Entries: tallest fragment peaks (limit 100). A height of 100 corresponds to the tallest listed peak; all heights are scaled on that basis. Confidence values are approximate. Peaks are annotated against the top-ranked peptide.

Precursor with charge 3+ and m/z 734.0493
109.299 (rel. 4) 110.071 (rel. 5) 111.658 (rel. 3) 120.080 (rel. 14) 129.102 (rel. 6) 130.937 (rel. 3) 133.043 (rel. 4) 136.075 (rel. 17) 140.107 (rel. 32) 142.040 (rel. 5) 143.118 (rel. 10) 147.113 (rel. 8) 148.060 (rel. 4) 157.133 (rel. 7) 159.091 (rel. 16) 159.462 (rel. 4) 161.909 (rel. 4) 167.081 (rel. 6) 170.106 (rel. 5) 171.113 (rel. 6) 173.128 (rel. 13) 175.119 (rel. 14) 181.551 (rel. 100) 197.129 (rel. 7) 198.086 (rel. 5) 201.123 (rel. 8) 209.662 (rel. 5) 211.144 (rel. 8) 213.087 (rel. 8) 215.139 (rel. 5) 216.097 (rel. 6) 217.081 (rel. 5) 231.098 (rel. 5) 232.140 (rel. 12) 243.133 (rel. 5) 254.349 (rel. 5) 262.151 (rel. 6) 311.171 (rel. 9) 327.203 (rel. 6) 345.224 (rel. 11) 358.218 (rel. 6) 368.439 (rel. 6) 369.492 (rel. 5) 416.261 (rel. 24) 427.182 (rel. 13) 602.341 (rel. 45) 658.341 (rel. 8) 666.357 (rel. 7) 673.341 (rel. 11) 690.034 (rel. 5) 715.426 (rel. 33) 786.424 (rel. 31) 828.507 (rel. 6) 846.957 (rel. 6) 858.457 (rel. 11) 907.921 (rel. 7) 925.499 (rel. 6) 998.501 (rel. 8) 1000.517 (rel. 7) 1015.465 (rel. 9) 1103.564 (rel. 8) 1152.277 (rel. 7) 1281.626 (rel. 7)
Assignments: 175.119 (y1), 232.140 (y2), 345.224 (y3), 416.261 (y4), 602.341 (y5), 715.426 (y6), 358.218 (y6²⁺), 828.507 (y7), 1103.564 (y9), 211.144 (b2), 673.341 (b6), 786.424 (b7), 998.501 (b9), 427.182 (int(PDVD)), 133.043 (immonium C(cam)), 159.091 (immonium W)
Putative peptide: LPVMTMIPDVDC(+57.02)LLWAIGR (0.99)
PTMs: carbamidomethylation on C12; Intensity explained: 36%; Protein match: Glutathione reductase, mitochondrial (GSR, P00390); Protein's organism: Homo sapiens; Order not shown by the fragments: L1-P2, V3-M6, P8-D9, D11-C12

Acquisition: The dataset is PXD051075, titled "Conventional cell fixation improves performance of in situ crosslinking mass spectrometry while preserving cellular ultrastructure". The study covers Escherichia coli and Homo sapiens. Conditions of this sample: strain: A549; material: cells; treatment: 4% formaldehyde fixation; dose: 1 mM labeling reagent; time: 30 min labeling; medium: Ham's F-12K with 10% FBS. The peptides result from digestion with trypsin. For these measurements the instrument was Orbitrap Eclipse and fragmentation was done by HCD.